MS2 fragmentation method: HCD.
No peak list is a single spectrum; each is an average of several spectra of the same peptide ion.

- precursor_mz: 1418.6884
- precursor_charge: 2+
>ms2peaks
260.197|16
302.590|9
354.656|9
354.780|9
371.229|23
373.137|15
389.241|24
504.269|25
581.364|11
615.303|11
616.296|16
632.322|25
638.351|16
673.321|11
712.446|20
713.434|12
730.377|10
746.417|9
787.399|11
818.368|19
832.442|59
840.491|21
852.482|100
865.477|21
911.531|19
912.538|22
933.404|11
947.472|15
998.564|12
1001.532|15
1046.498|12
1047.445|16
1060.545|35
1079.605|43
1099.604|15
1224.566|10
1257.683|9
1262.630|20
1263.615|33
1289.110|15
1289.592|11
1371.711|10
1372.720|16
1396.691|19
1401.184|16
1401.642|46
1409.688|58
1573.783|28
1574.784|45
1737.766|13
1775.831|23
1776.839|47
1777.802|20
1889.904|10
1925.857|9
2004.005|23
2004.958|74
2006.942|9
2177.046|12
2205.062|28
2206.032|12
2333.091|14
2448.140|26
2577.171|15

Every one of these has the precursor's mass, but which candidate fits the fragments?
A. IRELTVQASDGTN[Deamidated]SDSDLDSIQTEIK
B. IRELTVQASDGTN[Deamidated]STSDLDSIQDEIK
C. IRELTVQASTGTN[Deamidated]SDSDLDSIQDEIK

The answer is C, IRELTVQASTGTN[Deamidated]SDSDLDSIQDEIK.

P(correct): 99%
Peak assignments:
260.197	y(2)
371.229	a(3)
373.137	internal QDE
389.241	y(3)
504.269	y(4)
615.303	y(5)-17
632.322	y(5)
712.446	b(6)
730.377	b(14)^2
832.442	y(7)
840.491	b(7)
911.531	b(8)
912.538	b(8) 13C
947.472	y(8)
998.564	b(9)
1046.498	b(20)^2
1060.545	y(9)
1099.604	b(10)
1224.566	b(23)^2
1257.683	b(12)
1262.630	y(11)
1289.110	b(24)^2
1289.592	b(24)^2 13C
1372.720	b(13)
1409.688	parent-18^2
1574.784	b(15)
1737.766	y(16)
1776.839	b(17)
1889.904	b(18)
1925.857	y(18)
2004.958	b(19)
2177.046	a(21)
2205.062	b(21)
2206.032	y(21)-18
2333.091	b(22)
2448.140	b(23)
2577.171	b(24)